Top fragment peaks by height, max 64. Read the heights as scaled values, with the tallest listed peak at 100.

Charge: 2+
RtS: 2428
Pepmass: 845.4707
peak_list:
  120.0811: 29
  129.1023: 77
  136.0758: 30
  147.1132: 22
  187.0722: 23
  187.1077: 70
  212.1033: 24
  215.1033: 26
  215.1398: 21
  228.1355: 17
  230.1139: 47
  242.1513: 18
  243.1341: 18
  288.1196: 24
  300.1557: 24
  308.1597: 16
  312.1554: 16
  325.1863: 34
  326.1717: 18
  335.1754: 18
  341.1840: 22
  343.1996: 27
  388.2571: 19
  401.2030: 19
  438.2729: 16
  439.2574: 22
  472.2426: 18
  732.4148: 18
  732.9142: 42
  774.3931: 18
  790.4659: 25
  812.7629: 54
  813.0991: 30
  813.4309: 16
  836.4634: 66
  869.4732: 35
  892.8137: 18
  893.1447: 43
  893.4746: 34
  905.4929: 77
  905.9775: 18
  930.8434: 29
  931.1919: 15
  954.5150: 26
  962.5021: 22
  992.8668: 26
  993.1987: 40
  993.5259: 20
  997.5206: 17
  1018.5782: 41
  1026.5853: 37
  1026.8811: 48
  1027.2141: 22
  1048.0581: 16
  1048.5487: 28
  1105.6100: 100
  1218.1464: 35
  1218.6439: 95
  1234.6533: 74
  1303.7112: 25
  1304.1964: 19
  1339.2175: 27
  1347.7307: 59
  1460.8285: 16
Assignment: QTILESIDTTSLGALK (firm, 99%)
Modifications: none; Elemental formula: C73H128N18O27; Calculated mass: 1688.9196 Da; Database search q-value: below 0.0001; Species: Cellulophaga lytica; Measured neutral mass: 1688.927 Da; Order not fixed by the main ion series: Q1-T2, T9-L12, G13-L15
Annotated peaks:
| m/z | ion |
|---|---|
| 1105.6100 | y11 |
| 905.4929 | y9 |
| 129.1023 | y1-H2O |
| 1234.6533 | y12 |
| 836.4634 | precursor-H2O^2+ |
| 1347.7307 | y13 |
| 230.1139 | b2 |
| 1018.5782 | y10 |
| 325.1863 | b3-H2O |
| 343.1996 | b3 |
| 790.4659 | y8 |
| 212.1033 | b2-H2O |
| 439.2574 | b4-NH3 |
| 147.1132 | y1 |
| 388.2571 | y4 |
| 326.1717 | b3-NH3 |
| 242.1513 | int(LGA) |
| 1460.8285 | y14 |
| 438.2729 | b4-H2O |

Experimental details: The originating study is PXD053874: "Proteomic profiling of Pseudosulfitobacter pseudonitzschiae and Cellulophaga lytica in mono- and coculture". Species listed for the study: Cellulophaga lytica and Pseudosulfitobacter pseudonitzschiae. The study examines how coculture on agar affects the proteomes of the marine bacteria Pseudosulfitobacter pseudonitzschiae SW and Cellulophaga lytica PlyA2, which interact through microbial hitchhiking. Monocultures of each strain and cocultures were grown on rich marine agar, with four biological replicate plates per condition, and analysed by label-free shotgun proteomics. The sample: material: cells from agar colonies; medium: RMAR agar (1.2% agar). The enzyme used for digestion was trypsin. Spectra from Orbitrap Exploris 480, fragmentation method HCD.